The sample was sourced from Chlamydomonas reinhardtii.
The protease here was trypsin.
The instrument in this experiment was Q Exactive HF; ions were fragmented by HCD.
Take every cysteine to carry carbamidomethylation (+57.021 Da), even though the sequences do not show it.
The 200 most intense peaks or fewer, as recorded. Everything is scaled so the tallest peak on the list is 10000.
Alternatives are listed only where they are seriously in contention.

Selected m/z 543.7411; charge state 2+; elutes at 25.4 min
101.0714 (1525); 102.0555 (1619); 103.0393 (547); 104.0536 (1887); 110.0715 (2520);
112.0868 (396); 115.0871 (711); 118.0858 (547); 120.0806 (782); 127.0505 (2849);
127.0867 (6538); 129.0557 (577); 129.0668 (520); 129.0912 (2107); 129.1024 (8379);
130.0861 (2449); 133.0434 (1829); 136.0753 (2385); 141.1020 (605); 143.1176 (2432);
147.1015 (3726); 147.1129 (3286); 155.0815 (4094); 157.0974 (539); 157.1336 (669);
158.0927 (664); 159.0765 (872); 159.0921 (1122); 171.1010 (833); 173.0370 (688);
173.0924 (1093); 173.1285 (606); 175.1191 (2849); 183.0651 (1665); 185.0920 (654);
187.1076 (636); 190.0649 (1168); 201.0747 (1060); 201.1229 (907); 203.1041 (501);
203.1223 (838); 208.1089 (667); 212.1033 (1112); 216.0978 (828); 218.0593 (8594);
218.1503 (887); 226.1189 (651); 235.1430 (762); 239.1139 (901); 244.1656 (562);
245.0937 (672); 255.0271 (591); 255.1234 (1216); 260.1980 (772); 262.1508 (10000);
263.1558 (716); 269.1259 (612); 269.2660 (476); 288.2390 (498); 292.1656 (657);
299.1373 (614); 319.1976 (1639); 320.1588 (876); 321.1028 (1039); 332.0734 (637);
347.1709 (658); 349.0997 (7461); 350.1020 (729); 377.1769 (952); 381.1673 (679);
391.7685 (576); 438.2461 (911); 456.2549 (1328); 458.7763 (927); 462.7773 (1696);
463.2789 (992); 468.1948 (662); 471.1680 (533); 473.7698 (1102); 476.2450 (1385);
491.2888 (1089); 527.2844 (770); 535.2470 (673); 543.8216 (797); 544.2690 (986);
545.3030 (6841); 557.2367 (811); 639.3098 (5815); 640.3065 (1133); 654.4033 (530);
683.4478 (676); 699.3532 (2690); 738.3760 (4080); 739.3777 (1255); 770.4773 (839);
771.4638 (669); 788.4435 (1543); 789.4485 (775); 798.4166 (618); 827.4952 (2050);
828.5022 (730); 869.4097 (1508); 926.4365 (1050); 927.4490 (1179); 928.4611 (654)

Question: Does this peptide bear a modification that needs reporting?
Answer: The answer is no.

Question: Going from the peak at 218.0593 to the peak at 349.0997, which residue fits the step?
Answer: The separation is 131.0404, consistent with methionine (M) at residue mass 131.0405.

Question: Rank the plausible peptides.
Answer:
#1 CGMVYVDSR - 99%

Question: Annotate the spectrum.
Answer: 262.1508: y2 | 218.0593: b2 | 349.0997: b3 | 639.3098: y5 | 738.3760: y6 | 175.1191: y1 | 136.0753: immonium Y | 104.0536: immonium M | 133.0434: a1 | 869.4097: y7 | 476.2450: y4 | 739.3777: y6 isotope | 190.0649: a2 | 926.4365: y8 | 321.1028: a3 | 377.1769: y3 | 320.1588: y5^2 | 350.1020: b3 isotope | 263.1558: y2 isotope | 158.0927: y1-NH3 | 112.0868: immonium R-NH3

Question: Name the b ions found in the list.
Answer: b2 and b3.